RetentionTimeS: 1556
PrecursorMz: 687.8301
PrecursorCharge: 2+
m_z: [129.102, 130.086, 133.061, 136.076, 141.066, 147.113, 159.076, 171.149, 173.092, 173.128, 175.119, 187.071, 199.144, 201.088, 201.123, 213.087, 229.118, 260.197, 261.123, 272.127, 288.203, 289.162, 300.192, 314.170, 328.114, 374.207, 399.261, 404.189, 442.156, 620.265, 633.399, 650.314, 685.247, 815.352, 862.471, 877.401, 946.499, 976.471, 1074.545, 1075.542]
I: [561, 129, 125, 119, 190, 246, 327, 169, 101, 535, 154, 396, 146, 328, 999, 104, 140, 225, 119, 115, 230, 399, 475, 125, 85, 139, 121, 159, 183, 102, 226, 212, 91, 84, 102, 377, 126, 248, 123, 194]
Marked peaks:
147.113,y1 +K
260.197,y2 +I
633.399,y5 +PYI
862.471,y7 +DN
1074.545,y9 +PD
187.071,b2 +GE
129.102,y1-H2O
130.086,y1-NH3
650.314,y11-H2O²⁺
159.076,a2
328.114,int. PDD
374.207,int. PYI
442.156,int. NPDD
136.076,Imm-Y
Suggested sequence: GENPDDNPYIIK
Confidence: 0.99
Molecular formula: C60H91N15O22
Monoisotopic mass: 1373.6463 Da
Intensity explained: 34%
Cleavages seen: 6 of 11
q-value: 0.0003
Cleavage: one end was not made by the enzyme
Residues whose order the peaks leave open: G1-E2, P4-D5, D6-N7, P8-I10

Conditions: Proteins were proteolysed with trypsin. The spectra were recorded on Q Exactive.